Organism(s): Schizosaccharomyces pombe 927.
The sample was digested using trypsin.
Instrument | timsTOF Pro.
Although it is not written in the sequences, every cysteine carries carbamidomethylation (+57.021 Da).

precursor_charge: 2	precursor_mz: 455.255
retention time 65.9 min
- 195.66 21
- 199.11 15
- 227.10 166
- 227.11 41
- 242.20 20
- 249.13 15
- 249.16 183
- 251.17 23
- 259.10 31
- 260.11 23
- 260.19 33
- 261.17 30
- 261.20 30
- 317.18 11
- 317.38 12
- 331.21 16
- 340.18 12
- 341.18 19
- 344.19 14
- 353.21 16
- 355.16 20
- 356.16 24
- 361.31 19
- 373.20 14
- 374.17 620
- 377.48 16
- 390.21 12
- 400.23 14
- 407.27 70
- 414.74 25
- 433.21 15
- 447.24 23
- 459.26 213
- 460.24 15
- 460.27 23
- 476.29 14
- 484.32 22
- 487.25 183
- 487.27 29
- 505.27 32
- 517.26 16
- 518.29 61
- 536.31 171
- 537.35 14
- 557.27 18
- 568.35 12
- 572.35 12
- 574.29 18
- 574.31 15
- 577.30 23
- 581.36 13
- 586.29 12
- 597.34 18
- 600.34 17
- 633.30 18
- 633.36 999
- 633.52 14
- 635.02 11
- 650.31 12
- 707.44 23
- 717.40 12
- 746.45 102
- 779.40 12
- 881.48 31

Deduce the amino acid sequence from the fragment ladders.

With m/z 455.255 and charge 2+, the precursor has a neutral mass of 908.495 Da.

Beginning at water plus a proton (19.018), read the y ions from the C-terminus:
y2 260.19: +241.17 = a gap that may be K + L/I (this step gives no order)
y3 407.27: +147.08 = F
y4 536.31: +129.04 = E
y5 633.36: +97.05 = P
y6 746.45: +113.09 = L/I
Intact peptide (MH+) less the final y ion: 163.05 = Y

Together the steps give YLPEF[gap 241.17], with each open stretch written as its mass. Mass does not tell L from I, so L stands for either.

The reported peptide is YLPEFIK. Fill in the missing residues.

241.17: IK, 241.179 by calculation
The whole peptide comes to 908.501 Da, against 908.495 measured.

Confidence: 0.99
What each peak is:
633.36	y5
374.17	PEF internal
487.25	LPEF internal
249.16	a2
536.31	y4
227.10	PE internal
746.45	y6
407.27	y3
518.29	y4-18
260.19	y2
356.16	PEF-18 internal
199.11	PE-28 internal
650.31	b5
317.18	y5^2